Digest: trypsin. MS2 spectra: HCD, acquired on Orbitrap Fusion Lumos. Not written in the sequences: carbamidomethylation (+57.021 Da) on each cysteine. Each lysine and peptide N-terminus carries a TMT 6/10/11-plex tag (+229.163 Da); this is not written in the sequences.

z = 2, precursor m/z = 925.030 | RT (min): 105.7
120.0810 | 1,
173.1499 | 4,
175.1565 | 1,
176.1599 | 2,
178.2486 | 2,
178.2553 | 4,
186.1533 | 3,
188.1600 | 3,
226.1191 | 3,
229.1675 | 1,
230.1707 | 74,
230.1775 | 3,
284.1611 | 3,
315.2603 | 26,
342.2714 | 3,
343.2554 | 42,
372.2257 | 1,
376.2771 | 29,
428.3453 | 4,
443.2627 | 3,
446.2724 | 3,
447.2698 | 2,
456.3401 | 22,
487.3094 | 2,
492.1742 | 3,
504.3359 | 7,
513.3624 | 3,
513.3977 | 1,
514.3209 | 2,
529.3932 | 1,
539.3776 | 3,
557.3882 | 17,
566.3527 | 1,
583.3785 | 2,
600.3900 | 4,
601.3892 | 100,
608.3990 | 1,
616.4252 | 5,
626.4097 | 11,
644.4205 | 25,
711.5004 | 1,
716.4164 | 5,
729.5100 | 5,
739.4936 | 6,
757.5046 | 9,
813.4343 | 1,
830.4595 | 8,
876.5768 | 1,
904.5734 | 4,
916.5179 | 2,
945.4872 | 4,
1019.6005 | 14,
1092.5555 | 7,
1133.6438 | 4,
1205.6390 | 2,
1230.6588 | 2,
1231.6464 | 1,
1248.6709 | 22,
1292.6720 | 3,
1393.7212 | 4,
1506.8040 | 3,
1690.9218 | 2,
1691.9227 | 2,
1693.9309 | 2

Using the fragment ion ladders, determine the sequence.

For precursor m/z 925.030 and charge 2+: neutral mass 1848.045 Da.

With water plus a proton (19.018) as the starting point, the y ladder from the C-terminus reads:
y1 376.2771: +357.2593 = K(+229.16)
y2 504.3359: +128.0588 = Q
y3 601.3892: +97.0533 = P
y4 716.4164: +115.0272 = D
y5 830.4595: +114.0431 = N
y6 945.4872: +115.0277 = D
y7 1092.5555: +147.0683 = F
y8 1205.6390: +113.0835 = L/I
y9 1292.6720: +87.0330 = S
y10 1393.7212: +101.0492 = T
y11 1506.8040: +113.0828 = L/I
The whole peptide (MH+) lies 342.25 above the last y ion, matching L/I with the terminal +229.16

Here is the b series, read from the N-terminus and starting from a proton (1.007):
b1 343.2554: +342.2481 = L/I with the terminal +229.16
b2 456.3401: +113.0847 = L/I
b3 557.3882: +101.0481 = T
b4 644.4205: +87.0323 = S
b5 757.5046: +113.0841 = L/I
b6 904.5734: +147.0688 = F
b7 1019.6005: +115.0271 = D
b8 1133.6438: +114.0433 = N
b9 1248.6709: +115.0271 = D
Subtract the last b ion from the whole peptide (MH+, less water): 582.37 = a gap, not read here

The peptide matched here is IITSIFDNDPQK; its mass is calculated as 1848.040 Da. The ladders do not distinguish L from I.

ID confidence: 0.99
Annotation:
120.08	imm F
226.12	int PQ
230.17	intact tag
315.26	a1
343.26	b1
376.28	y1
428.35	a2
456.34	b2
487.31	y2-17
492.17	int FDND
504.34	y2
529.39	a3
539.38	b3-18
557.39	b3
583.38	y3-18
601.39	y3
616.43	a4
626.41	b4-18
644.42	b4
716.42	y4
729.51	a5
739.49	b5-18
757.50	b5
813.43	y5-17
830.46	y5
876.58	a6
904.57	b6
916.52	prec-17^2
945.49	y6
1019.60	b7
1092.56	y7
1133.64	b8
1205.64	y8
1230.66	b9-18
1231.65	b9-17
1248.67	b9
1292.67	y9
1393.72	y10
1506.80	y11